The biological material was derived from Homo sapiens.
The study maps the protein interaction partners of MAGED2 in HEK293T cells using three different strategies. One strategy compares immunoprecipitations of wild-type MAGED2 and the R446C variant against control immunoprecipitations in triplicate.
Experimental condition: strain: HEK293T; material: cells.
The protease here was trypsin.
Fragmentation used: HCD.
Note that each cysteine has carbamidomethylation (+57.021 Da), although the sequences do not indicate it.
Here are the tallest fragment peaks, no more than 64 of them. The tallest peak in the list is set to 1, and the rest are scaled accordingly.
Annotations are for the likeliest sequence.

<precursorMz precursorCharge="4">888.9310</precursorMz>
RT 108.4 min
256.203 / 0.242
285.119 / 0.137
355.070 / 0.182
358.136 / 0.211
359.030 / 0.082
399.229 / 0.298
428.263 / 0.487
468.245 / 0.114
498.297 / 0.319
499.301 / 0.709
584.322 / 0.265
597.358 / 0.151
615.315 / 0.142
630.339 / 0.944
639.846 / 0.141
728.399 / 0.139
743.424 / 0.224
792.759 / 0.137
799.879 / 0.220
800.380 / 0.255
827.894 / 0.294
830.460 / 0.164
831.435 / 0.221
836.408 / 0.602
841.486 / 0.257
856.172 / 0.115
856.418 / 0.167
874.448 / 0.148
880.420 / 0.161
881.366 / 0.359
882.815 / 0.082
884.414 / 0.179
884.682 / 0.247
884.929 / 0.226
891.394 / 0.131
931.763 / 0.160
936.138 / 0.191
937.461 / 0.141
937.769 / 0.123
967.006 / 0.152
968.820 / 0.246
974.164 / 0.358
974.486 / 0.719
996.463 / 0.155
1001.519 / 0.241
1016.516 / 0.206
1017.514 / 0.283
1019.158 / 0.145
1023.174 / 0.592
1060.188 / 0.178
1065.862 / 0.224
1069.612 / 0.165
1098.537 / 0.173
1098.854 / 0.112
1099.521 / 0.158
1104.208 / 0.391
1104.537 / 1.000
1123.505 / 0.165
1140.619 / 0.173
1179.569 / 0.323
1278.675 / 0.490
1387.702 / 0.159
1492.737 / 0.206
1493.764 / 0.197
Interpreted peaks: y4 at 428.263, y5 at 499.301, y6 at 630.339, y7 at 743.424, y8 at 830.460, y10 at 1001.519, y17++ at 967.006, y21+++ at 792.759, y24+++ at 936.138, y25+++ at 974.164, y26+++ at 1023.174, y27+++ at 1065.862, y28+++ at 1104.208, b4 at 358.136, prec-NH3++++ at 884.682, prec-NH3++++ isotope at 884.929, y28+++ isotope at 1104.537
Hits:
1. GGQDQFNWEDVKTDKQRENYLGNSLMAPVGR [0.90]
Molecular formula: C152H234N46O51S
Theoretical neutral mass: 3551.6852 Da
Precursor error: +2.7 ppm